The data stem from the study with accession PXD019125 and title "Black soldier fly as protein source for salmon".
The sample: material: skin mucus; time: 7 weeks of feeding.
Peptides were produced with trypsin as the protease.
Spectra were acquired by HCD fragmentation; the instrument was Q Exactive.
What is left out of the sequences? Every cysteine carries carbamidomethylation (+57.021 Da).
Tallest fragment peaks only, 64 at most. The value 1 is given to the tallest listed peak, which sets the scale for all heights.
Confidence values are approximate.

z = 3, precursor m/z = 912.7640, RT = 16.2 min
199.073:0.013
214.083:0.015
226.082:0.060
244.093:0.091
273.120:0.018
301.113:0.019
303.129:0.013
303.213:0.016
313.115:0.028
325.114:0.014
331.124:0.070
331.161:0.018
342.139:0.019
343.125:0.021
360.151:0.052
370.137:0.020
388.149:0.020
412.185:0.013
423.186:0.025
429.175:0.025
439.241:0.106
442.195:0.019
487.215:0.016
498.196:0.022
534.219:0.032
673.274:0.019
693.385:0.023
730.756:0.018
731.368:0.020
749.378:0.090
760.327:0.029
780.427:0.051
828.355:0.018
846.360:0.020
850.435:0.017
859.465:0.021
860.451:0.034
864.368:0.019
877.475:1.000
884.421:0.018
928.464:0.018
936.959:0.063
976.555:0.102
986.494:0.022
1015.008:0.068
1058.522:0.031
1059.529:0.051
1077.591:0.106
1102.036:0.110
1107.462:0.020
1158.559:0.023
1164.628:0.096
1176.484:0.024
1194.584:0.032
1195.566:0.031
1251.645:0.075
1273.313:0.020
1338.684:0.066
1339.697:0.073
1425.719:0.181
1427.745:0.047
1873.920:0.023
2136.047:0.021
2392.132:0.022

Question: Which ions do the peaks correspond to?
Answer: y2 303.213; y6 693.385; y7 780.427; y8 877.475; y8++ 439.241; y9 976.555; y10 1077.591; y11 1164.628; y12 1251.645; y13 1338.684; y14 1425.719; y19++ 936.959; y20++ 986.494; y21++ 1015.008; y22++ 1058.522; y23++ 1102.036; y25++ 1194.584; b6 534.219; b10 864.368; y8-H2O 859.465; y8-NH3 860.451; b3-H2O 244.093; b4-H2O 331.124; b5-H2O 388.149; b10-H2O 846.360; b13-H2O 1107.462; internal SGQ 273.120; internal QSS 303.129; internal SSGV 331.161; internal SSGQ 360.151; y13 iso1 1339.697

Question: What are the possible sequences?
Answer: SSSSGQSSGVSSSSVSSSSTVPSSTTTRK (confidence 99%)

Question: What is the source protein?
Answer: Keratin, type I cytoskeletal 13 isoform X2 (LOC106587764, A0A1S3PW20), residues 434 to 462.